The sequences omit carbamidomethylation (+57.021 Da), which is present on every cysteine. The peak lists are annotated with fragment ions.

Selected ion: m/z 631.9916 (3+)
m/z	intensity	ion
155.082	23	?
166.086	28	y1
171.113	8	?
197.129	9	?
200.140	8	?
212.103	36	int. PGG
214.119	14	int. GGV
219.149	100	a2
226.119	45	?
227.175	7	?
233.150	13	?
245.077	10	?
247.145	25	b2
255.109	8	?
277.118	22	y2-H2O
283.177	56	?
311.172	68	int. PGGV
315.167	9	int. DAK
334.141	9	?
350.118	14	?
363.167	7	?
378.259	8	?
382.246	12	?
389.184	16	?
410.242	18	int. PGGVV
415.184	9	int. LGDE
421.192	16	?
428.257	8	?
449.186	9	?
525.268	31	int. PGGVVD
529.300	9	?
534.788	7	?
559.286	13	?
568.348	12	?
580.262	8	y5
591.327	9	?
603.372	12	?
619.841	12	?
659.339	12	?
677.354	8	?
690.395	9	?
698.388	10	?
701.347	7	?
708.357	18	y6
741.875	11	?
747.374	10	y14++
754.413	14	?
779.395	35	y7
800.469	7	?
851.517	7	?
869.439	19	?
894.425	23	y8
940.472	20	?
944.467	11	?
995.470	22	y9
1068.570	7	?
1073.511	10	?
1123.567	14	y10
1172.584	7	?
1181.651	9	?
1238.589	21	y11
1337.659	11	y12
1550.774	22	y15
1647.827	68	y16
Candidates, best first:
1) VFPGGVVDKTDAKLGDEF	0.99
Mods: none
Error: +0.5 ppm
Intensity explained: 54%
Source protein: Putative nudix hydrolase 7 (ndx-7, P91148)
Taxon: Caenorhabditis elegans
Cleavage: one end was not made by the enzyme

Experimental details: The origin of the sample is Caenorhabditis elegans. Sample details: strain: syp-4::ha(ie29); gfp::cosa-1(meIs8); genotype: HA-tagged SYP-4, GFP-tagged COSA-1; material: meiotic nuclei from germline; time: young adult (48 hours after L1); medium: peptone-enriched nematode growth medium with E. coli OP50; treatment: bait: anti-HA antibody (SYP-4::HA); extract: anti-HA immunoprecipitation, in-gel digestion. Enzyme: chymotrypsin.